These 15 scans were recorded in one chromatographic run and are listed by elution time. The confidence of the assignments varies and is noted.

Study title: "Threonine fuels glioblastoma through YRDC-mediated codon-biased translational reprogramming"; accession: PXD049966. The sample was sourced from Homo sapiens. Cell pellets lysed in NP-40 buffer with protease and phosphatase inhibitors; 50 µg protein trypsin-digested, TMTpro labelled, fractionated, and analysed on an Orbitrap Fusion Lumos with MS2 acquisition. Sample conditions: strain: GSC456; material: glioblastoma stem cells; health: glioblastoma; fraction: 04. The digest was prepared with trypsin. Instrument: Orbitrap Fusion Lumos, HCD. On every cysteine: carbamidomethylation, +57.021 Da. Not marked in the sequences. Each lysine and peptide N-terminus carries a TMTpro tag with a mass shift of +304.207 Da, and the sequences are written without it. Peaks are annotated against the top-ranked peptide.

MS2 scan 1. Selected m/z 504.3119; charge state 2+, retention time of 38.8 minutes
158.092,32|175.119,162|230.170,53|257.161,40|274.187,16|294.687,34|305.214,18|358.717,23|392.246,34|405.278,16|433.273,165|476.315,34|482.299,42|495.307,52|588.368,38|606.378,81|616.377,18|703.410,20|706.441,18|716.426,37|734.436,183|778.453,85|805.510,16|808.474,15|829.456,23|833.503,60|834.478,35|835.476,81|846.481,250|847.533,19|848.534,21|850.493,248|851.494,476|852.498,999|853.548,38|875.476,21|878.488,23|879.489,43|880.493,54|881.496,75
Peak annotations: 175.119 is y1 +R; 274.187 is y2 +V; 616.377 is y6; 392.246 is b1 +S; 734.436 is b5; 833.503 is b6 +V; 158.092 is y1-NH3; 257.161 is y2-NH3; 716.426 is b5-H2O; 706.441 is a5; 805.510 is a6; 495.307 is precursor-H2O++; 305.214 is whole tag
Sequence: SGTALVR - outside chance; else SAASLVR - outside chance

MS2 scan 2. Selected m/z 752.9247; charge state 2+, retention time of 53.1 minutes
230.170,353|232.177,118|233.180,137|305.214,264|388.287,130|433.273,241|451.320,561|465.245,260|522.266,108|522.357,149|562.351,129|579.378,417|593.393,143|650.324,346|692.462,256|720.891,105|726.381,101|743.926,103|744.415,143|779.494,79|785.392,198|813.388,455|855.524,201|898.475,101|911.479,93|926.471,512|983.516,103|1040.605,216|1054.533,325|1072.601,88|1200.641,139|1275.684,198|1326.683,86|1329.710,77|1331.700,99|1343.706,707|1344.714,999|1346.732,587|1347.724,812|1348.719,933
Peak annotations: 451.320 is y1 +K; 579.378 is y2 +Q; 692.462 is y3 +I; 855.524 is y4 +Y; 1040.605 is y6 +GQ; 465.245 is b1 +C; 522.266 is b2 +G; 650.324 is b3 +Q; 813.388 is b4 +Y; 926.471 is b5 +I; 1054.533 is b6 +Q; 562.351 is y2-NH3; 785.392 is a4; 898.475 is a5; 743.926 is precursor-H2O++; 744.415 is precursor-NH3++; 305.214 is whole tag
Sequence: CGQYIQK - secure

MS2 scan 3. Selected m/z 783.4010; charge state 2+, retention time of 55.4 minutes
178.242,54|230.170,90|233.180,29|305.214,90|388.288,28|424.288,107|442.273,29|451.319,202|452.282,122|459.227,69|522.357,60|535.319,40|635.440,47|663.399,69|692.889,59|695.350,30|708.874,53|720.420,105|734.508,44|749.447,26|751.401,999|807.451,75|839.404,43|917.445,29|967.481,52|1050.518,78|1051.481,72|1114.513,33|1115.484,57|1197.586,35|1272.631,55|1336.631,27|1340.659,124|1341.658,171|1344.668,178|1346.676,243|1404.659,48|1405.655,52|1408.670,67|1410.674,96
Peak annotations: 451.319 is y1 +K; 663.399 is y3 +PD; 720.420 is y4 +G; 807.451 is y5 +S; 967.481 is y6 +C; 1114.513 is y7 +M[Oxidation]; 452.282 is b1 +F; 1115.484 is b7; 1050.518 is y7-CH4SO; 535.319 is b2-CH4SO; 695.350 is b3-CH4SO; 839.404 is b5-CH4SO; 1051.481 is b7-CH4SO; 424.288 is a1; 751.401 is precursor-CH4SO++; 305.214 is whole tag
Sequence: FM[Oxidation]CSGPDK - secure

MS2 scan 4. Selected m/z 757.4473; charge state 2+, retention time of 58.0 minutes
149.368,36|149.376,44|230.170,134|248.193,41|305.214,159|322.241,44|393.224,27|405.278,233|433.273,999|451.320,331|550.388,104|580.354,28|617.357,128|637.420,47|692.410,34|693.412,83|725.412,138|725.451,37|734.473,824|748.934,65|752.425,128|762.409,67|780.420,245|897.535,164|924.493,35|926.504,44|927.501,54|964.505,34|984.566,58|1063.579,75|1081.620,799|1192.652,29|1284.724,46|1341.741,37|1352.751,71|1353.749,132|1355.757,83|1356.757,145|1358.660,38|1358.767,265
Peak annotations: 451.320 is y1 +K; 550.388 is y2 +V; 637.420 is y3 +S; 734.473 is y4 +P; 897.535 is y5 +Y; 984.566 is y6 +S; 1081.620 is y7 +P; 433.273 is b1 +Q; 617.357 is b3 +PS; 780.420 is b4 +Y; 964.505 is b6 +PS; 1063.579 is b7 +V; 762.409 is b4-H2O; 405.278 is a1; 752.425 is a4; 748.934 is precursor-NH3++; 305.214 is whole tag
Sequence: QPSYPSVK - secure

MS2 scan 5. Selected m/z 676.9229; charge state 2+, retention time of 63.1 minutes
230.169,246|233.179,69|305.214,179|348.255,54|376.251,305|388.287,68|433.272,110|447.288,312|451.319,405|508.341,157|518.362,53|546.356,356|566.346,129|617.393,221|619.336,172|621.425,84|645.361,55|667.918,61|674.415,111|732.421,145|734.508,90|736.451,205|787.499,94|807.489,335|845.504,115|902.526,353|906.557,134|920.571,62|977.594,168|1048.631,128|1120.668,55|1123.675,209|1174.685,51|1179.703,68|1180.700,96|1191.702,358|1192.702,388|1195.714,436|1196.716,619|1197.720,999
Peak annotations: 451.319 is y1 +K; 566.346 is y2 +D; 736.451 is y4 +GL; 807.489 is y5 +A; 906.557 is y6 +V; 977.594 is y7 +A; 376.251 is b1 +A; 447.288 is b2 +A; 546.356 is b3 +V; 617.393 is b4 +A; 674.415 is b5 +G; 787.499 is b6 +L; 902.526 is b7 +D; 348.255 is a1; 518.362 is a3; 667.918 is precursor-H2O++; 305.214 is whole tag
Sequence: AAVAGLDK - secure

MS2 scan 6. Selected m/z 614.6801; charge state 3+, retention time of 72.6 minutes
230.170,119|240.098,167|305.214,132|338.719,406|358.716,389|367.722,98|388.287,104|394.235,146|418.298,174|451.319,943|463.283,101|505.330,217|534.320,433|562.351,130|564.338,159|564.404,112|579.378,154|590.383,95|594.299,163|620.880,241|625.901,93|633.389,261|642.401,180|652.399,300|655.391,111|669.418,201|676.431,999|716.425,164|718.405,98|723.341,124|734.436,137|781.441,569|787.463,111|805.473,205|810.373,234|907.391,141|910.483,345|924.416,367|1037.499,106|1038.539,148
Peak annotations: 451.319 is y1 +K; 579.378 is y2 +Q; 676.431 is y3 +P; 338.719 is y3++; 418.298 is b1 +L; 505.330 is b2 +S; 652.399 is b3 +F; 781.441 is b4 +E; 910.483 is b5 +E; 1038.539 is b6 +Q; 562.351 is y2-NH3; 787.463 is y4-NH3; 394.235 is y4-NH3++; 305.214 is whole tag
Sequence: LSFEEQQPQK - secure

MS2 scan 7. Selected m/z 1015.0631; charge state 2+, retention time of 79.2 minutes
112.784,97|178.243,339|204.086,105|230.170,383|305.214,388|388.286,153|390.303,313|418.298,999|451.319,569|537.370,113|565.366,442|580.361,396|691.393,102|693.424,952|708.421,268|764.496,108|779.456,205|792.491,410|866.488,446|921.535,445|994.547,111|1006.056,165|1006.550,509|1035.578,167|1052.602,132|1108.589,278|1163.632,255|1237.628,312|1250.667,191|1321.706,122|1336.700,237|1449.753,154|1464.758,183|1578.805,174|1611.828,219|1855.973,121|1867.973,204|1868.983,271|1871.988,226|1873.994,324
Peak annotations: 451.319 is y1 +K; 580.361 is y2 +E; 708.421 is y3 +Q; 779.456 is y4 +A; 866.488 is y5 +S; 994.547 is y6 +Q; 1108.589 is y7 +N; 1237.628 is y8 +E; 1336.700 is y9 +V; 1464.758 is y10 +Q; 1611.828 is y11 +F; 418.298 is b1 +L; 565.366 is b2 +F; 693.424 is b3 +Q; 792.491 is b4 +V; 921.535 is b5 +E; 1035.578 is b6 +N; 1163.632 is b7 +Q; 1250.667 is b8 +S; 1321.706 is b9 +A; 1449.753 is b10 +Q; 1578.805 is b11 +E; 691.393 is y3-NH3; 390.303 is a1; 537.370 is a2; 764.496 is a4; 1006.056 is precursor-H2O++; 1006.550 is precursor-NH3++; 305.214 is whole tag
Sequence: LFQVENQSAQEK - secure

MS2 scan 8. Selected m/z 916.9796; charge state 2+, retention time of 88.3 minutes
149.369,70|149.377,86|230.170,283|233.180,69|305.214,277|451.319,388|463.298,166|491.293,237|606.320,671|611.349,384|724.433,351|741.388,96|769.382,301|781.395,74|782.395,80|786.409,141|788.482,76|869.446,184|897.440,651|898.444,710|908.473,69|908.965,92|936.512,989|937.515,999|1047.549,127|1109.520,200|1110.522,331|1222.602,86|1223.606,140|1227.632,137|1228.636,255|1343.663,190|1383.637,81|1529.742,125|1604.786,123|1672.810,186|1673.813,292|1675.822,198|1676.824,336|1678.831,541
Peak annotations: 451.319 is y1 +K; 611.349 is y2 +C; 724.433 is y3 +I; 936.512 is y5 +PD; 1227.632 is y7 +YQ; 491.293 is b1 +W; 606.320 is b2 +D; 769.382 is b3 +Y; 897.440 is b4 +Q; 1109.520 is b6 +PD; 1222.602 is b7 +I; 1047.549 is y6-NH3; 463.298 is a1; 741.388 is a3; 869.446 is a4; 305.214 is whole tag; 898.444 is b4 iso1; 937.515 is y5 iso1
Sequence: WDYQPDICK - secure

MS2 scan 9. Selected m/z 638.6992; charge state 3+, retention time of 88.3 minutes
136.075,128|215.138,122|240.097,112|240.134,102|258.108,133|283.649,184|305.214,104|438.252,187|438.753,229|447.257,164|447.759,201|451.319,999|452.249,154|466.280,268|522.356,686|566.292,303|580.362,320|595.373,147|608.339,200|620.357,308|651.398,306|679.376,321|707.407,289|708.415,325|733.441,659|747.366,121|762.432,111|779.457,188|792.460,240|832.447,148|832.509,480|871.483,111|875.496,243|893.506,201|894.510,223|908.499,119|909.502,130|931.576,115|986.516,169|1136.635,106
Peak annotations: 451.319 is y1 +K; 522.356 is y2 +A; 651.398 is y3 +E; 779.457 is y4 +Q; 908.499 is y5 +E; 566.292 is b2 +NM[Oxidation]; 679.376 is b3 +L; 792.460 is b4 +L; 893.506 is b5 +T; 762.432 is y4-NH3; 875.496 is b5-H2O; 305.214 is whole tag; 894.510 is b5 iso1; 909.502 is y5 iso1
Sequence: NM[Oxidation]LLTLEQEAK - secure

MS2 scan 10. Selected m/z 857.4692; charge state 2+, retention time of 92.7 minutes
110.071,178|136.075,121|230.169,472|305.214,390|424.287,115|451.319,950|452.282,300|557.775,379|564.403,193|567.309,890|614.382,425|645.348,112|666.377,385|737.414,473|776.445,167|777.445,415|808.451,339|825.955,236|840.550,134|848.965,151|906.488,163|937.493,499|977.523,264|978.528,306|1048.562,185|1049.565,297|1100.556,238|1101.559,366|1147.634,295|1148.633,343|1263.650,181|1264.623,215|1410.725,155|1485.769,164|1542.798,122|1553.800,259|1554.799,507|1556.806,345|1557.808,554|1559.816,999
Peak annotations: 451.319 is y1 +K; 614.382 is y2 +Y; 777.445 is y3 +Y; 906.488 is y4 +E; 977.523 is y5 +A; 1048.562 is y6 +A; 1147.634 is y7 +V; 452.282 is b1 +F; 567.309 is b2 +D; 666.377 is b3 +V; 737.414 is b4 +A; 808.451 is b5 +A; 937.493 is b6 +E; 1100.556 is b7 +Y; 424.287 is a1; 136.075 is immonium Y; 305.214 is whole tag; 978.528 is y5 iso1; 1148.633 is y7 iso1
Sequence: FDVAAEYYK - secure

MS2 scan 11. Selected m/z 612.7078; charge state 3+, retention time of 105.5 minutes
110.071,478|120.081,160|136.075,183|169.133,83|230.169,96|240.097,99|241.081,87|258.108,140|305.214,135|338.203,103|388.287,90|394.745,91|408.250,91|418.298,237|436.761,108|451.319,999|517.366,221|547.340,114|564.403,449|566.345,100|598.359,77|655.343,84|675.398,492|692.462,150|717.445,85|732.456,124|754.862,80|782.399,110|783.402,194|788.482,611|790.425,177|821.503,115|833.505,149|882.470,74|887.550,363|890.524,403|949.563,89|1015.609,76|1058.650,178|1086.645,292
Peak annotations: 451.319 is y1 +K; 564.403 is y2 +L; 692.462 is y3 +Q; 821.503 is y4 +E; 949.563 is y5 +Q; 418.298 is b1 +L; 547.340 is b2 +E; 675.398 is b3 +Q; 788.482 is b4 +L; 887.550 is b5 +V; 1015.609 is b6 +Q; 240.097 is int EQ-H2O; 258.108 is int EQ; 305.214 is whole tag
Sequence: LEQLVQEQLK - secure

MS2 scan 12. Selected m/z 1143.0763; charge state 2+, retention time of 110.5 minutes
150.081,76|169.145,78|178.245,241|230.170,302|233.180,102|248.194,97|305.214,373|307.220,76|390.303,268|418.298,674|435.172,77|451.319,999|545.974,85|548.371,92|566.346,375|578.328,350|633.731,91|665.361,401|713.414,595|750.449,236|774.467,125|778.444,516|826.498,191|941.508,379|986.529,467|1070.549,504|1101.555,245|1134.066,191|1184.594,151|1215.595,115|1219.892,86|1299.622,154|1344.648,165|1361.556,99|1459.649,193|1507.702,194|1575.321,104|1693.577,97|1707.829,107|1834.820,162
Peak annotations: 451.319 is y1 +K; 566.346 is y2 +D; 713.414 is y3 +F; 826.498 is y4 +I; 986.529 is y5 +C; 1101.555 is y6 +D; 1215.595 is y7 +N; 1344.648 is y8 +E; 1507.702 is y9 +Y; 1707.829 is y11 +SL; 418.298 is b1 +L; 578.328 is b2 +C; 665.361 is b3 +S; 778.444 is b4 +L; 941.508 is b5 +Y; 1070.549 is b6 +E; 1184.594 is b7 +N; 1299.622 is b8 +D; 1459.649 is b9 +C; 1834.820 is b12 +IFD; 390.303 is a1; 750.449 is a4; 1134.066 is precursor-H2O++; 305.214 is whole tag
Sequence: LCSLYENDCIFDK - secure

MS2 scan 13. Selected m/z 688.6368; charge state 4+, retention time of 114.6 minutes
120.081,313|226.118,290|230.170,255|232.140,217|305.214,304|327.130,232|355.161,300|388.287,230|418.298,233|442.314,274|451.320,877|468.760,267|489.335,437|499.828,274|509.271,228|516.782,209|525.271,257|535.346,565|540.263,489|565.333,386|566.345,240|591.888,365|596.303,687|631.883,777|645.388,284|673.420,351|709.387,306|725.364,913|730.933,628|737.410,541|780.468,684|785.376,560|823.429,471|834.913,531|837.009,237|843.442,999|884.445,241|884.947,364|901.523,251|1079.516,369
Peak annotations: 451.320 is y1 +K; 442.314 is y2++ +K; 499.828 is y3++ +D; 535.346 is y4++ +A; 591.888 is y5++ +I; 673.420 is y6++ +Y; 730.933 is y7++ +D; 780.468 is y8++ +V; 837.009 is y9++ +I; 901.523 is y10++ +E; 418.298 is b1 +L; 565.333 is b2 +M[Oxidation]; 725.364 is b3 +C; 1079.516 is b6 +PQE; 355.161 is int PQE; 305.214 is whole tag
Sequence: LM[Oxidation]CPQEIVDYIADKK - secure

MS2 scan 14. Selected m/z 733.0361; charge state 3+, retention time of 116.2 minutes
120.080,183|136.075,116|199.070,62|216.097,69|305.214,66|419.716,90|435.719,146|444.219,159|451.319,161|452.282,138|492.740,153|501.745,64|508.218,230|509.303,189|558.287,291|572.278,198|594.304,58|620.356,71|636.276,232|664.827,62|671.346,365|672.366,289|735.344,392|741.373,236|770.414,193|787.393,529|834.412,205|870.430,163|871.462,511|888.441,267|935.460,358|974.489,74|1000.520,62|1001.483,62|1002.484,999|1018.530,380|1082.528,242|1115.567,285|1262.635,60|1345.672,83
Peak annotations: 508.218 is y4; 636.276 is y5 +Q; 735.344 is y6 +V; 834.412 is y7 +V; 935.460 is y8 +T; 1082.528 is y9 +F; 452.282 is b1 +F; 509.303 is b2 +G; 672.366 is b3 +Y; 787.393 is b4 +D; 888.441 is b5 +T; 1002.484 is b6 +N; 1115.567 is b7 +L; 1262.635 is b8 +F; 444.219 is y4-CH4SO; 572.278 is y5-CH4SO; 671.346 is y6-CH4SO; 770.414 is y7-CH4SO; 871.462 is y8-CH4SO; 1018.530 is y9-CH4SO; 870.430 is b5-H2O; 1345.672 is b9-H2O; 974.489 is a6; 216.097 is int TN; 120.080 is immonium F; 136.075 is immonium Y; 305.214 is whole tag
Sequence: FGYDTNLFTVVQGEM[Oxidation]R - secure

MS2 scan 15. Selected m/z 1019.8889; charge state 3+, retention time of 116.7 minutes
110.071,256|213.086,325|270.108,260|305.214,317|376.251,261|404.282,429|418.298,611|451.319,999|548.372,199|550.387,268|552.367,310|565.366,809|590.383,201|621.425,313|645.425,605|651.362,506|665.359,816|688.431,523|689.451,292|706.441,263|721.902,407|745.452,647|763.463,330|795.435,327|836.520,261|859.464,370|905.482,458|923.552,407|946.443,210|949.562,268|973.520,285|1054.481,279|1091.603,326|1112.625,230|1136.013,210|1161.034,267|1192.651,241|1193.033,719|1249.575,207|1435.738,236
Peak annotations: 451.319 is y1 +K; 550.387 is y2 +V; 621.425 is y3 +A; 949.562 is y6 +AQE; 1112.625 is y7 +Y; 376.251 is b1 +A; 590.383 is b3 +IT; 689.451 is b4 +V; 836.520 is b5 +F; 923.552 is b6 +S; 1192.651 is b9 +PDG; 665.359 is b10++ +H; 721.902 is b11++ +L; 795.435 is b12++ +F; 859.464 is b13++ +Q; 973.520 is b15++ +VE; 213.086 is int PD; 270.108 is int PDG; 110.071 is immonium H; 305.214 is whole tag
Sequence: AITVFSPDGHLFQVEYAQEAVK - secure